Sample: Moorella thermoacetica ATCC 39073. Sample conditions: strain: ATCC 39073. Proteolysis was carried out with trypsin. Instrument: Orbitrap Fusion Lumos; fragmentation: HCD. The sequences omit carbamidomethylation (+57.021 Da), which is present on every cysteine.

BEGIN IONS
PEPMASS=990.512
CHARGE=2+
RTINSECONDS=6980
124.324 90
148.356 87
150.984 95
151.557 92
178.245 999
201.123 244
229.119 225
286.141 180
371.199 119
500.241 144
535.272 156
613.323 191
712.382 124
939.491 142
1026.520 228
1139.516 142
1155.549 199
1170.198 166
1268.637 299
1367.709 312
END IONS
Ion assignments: 535.272 y5, 939.491 y9, 1026.520 y10, 1155.549 y11, 1268.637 y12, 1367.709 y13, 229.119 b2, 286.141 b3, 500.241 b5, 613.323 b6, 712.382 b7, 201.123 a2
Interpretation: DLGVDIVIESTGVFTDATK [99%]
Molecular formula: C87H142N20O32
Monoisotopic mass: 1979.0099 Da
Share of listed intensity explained: 58%
Stretches of unproven order: D1-L2, V4-D5, T11-F14, T15-K19